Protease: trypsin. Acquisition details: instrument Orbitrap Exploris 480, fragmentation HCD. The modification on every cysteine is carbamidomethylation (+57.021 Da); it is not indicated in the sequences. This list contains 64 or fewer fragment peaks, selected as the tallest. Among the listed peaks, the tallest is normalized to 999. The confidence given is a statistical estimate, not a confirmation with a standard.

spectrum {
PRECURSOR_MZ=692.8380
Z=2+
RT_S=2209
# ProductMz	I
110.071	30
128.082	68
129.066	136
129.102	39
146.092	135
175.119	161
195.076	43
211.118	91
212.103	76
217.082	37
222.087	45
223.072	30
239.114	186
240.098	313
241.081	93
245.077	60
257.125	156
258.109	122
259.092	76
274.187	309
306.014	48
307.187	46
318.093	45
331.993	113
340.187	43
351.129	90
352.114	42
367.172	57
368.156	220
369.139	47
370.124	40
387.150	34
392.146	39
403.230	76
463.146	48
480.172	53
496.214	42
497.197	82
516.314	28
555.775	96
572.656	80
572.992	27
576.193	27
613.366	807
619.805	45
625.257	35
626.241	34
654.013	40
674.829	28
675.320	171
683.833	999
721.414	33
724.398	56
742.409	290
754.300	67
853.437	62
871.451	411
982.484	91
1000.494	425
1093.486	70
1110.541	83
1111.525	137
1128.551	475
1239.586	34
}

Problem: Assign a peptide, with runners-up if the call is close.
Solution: QQQEEQ[Deamidated]PLEVR
Conf.: almost certain

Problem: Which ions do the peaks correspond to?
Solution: 175.119 (y1), 239.114 (b2-H2O), 240.098 (b2-NH3), 241.081 (internal EE-H2O), 257.125 (b2), 258.109 (internal QE), 259.092 (internal EE), 274.187 (y2), 307.187 (y5^2+), 340.187 (internal Q[Deamidated]PL), 367.172 (b3-H2O), 368.156 (b3-NH3), 369.139 (internal QEE-H2O), 387.150 (internal QEE), 403.230 (y3), 496.214 (b4-H2O), 497.197 (b4-NH3), 516.314 (y4), 555.775 (y9-H2O^2+), 613.366 (y5), 619.805 (y10-H2O^2+), 625.257 (b5-H2O), 626.241 (b5-NH3), 683.833 (p-H2O^2+), 724.398 (y6-H2O), 742.409 (y6), 754.300 (b6-H2O), 853.437 (y7-H2O), 871.451 (y7), 982.484 (y8-H2O), 1000.494 (y8), 1093.486 (b9-H2O), 1110.541 (y9-H2O), 1111.525 (y9-NH3), 1128.551 (y9), 1239.586 (y10-NH3)

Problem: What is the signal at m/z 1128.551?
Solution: Ion y9 is the peak at m/z 1128.551: the last 9 residues (QEEQPLEVR), charge 1+.